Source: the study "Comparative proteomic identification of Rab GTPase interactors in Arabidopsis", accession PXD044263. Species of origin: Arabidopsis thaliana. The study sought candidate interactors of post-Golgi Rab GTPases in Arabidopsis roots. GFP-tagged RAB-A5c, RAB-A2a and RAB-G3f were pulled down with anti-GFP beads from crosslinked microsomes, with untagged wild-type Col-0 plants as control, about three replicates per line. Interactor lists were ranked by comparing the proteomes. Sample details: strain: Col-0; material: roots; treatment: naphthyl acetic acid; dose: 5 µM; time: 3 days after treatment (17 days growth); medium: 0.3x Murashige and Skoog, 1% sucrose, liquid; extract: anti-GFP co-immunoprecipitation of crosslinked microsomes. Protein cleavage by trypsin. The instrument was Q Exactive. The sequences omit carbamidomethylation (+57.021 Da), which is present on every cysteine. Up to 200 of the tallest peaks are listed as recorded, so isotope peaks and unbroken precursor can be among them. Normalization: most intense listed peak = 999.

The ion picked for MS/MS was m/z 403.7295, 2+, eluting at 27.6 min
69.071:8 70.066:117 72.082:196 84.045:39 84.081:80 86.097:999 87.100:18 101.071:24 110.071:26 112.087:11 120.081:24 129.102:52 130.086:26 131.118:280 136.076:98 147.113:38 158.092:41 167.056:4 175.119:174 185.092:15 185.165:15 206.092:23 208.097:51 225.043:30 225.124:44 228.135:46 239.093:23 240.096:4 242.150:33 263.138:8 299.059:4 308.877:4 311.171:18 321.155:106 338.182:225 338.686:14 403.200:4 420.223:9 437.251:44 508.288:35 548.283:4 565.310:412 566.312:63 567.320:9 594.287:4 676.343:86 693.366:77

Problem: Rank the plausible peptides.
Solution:
1. LQGAVYR (high, 99%)

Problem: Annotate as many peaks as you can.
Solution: 72.082 -> imm V; 84.045 -> imm Q-NH3; 86.097 -> imm L/I; 87.100 -> imm L/I isotope; 101.071 -> imm Q; 112.087 -> imm R-NH3; 136.076 -> imm Y; 158.092 -> y1-NH3; 175.119 -> y1; 225.124 -> b2-NH3; 228.135 -> int(GAV); 242.150 -> b2; 263.138 -> int(VY); 321.155 -> y2-NH3; 338.182 -> y2; 420.223 -> y3-NH3; 437.251 -> y3; 508.288 -> y4; 548.283 -> y5-NH3; 565.310 -> y5; 566.312 -> y5 isotope; 567.320 -> y5 2nd isotope; 676.343 -> y6-NH3; 693.366 -> y6

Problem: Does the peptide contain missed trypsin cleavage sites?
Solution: No missed sites.

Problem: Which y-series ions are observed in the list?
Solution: y1, y2, y3, y4, y5 and y6.

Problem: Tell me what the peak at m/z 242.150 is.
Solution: Peak m/z 242.150 -> b2: the first 2 residues (LQ), charge 1+.

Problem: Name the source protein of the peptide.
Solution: Pleckstrin homology (PH) domain-containing protein (DL4605C, F4JNE2), residues 904 to 910; it is shared, with other genes numbering 4.